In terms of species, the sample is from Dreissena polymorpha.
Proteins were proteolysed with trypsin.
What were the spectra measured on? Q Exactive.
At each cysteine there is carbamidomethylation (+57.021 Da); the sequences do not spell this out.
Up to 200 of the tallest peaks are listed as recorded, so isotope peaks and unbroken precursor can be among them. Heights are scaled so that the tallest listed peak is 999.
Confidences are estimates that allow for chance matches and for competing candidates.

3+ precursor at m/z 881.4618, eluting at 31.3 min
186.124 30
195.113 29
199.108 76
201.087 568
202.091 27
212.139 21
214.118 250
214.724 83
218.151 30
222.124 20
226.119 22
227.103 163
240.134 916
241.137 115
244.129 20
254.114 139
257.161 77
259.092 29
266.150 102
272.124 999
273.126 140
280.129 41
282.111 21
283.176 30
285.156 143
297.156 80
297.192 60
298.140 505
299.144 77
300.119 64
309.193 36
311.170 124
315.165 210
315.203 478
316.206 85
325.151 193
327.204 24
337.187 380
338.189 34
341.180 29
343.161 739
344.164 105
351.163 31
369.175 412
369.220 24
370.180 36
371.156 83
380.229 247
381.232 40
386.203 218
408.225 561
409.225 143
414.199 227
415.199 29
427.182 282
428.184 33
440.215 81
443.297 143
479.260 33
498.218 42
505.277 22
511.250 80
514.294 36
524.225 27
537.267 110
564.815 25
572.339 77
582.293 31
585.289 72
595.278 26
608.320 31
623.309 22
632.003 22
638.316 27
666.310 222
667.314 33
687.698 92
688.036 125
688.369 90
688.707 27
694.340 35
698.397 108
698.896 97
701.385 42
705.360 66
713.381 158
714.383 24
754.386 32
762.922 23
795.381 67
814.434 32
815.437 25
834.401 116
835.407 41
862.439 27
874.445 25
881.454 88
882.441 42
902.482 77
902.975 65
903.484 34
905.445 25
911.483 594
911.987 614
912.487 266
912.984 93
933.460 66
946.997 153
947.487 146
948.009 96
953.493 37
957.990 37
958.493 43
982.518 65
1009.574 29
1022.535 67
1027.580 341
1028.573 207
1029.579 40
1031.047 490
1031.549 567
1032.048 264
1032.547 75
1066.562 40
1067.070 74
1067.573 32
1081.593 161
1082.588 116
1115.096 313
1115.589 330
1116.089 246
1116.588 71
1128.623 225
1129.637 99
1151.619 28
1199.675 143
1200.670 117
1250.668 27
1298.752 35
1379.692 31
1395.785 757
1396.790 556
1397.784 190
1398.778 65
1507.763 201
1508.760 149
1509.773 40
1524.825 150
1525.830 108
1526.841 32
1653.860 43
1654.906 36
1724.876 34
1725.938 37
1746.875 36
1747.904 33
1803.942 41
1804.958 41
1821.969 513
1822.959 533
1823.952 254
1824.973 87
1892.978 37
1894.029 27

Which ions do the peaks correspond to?
218.151 y2 +AK | 315.203 y3 +P | 443.297 y4 +K | 572.339 y5 +E | 701.385 y6 +E | 1027.580 y9 +PTK | 514.294 y9++ | 1128.623 y10 +T | 564.815 y10++ | 1199.675 y11 +A | 1298.752 y12 +V | 1395.785 y13 +P | 698.397 y13++ | 1524.825 y14 +E | 762.922 y14++ | 1653.860 y15 +E | 1821.969 y17 +PA | 911.483 y17++ | 1892.978 y18 +A | 946.997 y18++ | 982.518 y19++ +A | 1031.047 y20++ +P | 1066.562 y21++ +A | 1115.096 y22++ +P | 201.087 b2 +AE | 272.124 b3 +A | 343.161 b4 +A | 414.199 b5 +A | 511.250 b6 +P | 582.293 b7 +A | 297.192 y3-H2O | 1009.574 y9-H2O | 1803.942 y17-H2O | 902.482 y17-H2O++ | 1022.535 y20-NH3++ | 254.114 b3-H2O | 325.151 b4-H2O | 244.129 a3 | 315.165 a4 | 386.203 a5 | 199.108 int. TP | 214.118 int. AAA | 227.103 int. EP | 240.134 int. AAP | 259.092 int. EE | 266.150 int. PAP | 280.129 int. PAE-H2O | 298.140 int. PAE | 309.193 int. PTK-H2O | 311.170 int. AAAP | 327.204 int. PTK | 337.187 int. APAP | 369.175 int. APAE | 408.225 int. PAPAA | 427.182 int. PAEE | 505.277 int. PAPAAP | 537.267 int. PAAPAE | 585.289 int. PTKEE | 713.381 int. PTKEEK | 202.091 b2 isotope | 241.137 int. AAP isotope | 273.126 b3 isotope | 299.144 int. PAE isotope | 316.206 y3 isotope | 338.189 int. APAP isotope | 344.164 b4 isotope | 370.180 int. APAE isotope | 409.225 int. PAPAA isotope | 415.199 b5 isotope | 428.184 int. PAEE isotope | 698.896 y13++ isotope | 714.383 int. PTKEEK isotope | 911.987 y17++ isotope | 912.487 y17++ 2nd isotope | 912.984 y17++ 3rd isotope | 1031.549 y20++ isotope | 1032.048 y20++ 2nd isotope | 1032.547 y20++ 3rd isotope | 1067.070 y21++ isotope | 1067.573 y21++ 2nd isotope | 1115.589 y22++ isotope | 1116.089 y22++ 2nd isotope | 1116.588 y22++ 3rd isotope | 1200.670 y11 isotope | 1396.790 y13 isotope | 1397.784 y13 2nd isotope | 1398.778 y13 3rd isotope | 1525.830 y14 isotope | 1526.841 y14 2nd isotope | 1804.958 y17-H2O isotope | 1822.959 y17 isotope | 1823.952 y17 2nd isotope

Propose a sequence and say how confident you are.
AEAAAPAPAAPAEEPVATPTKEEKPAK (almost certain, 99%)

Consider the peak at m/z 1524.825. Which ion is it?
It is y14 at m/z 1524.825: the last 14 residues (EPVATPTKEEKPAK), charge 1+.

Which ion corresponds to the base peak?
Ion: b3. m/z: 272.124. Corresponds to the first 3 residues (AEA), charge 1+.

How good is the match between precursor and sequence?
Computed m/z 881.4606, giving +1.4 ppm error.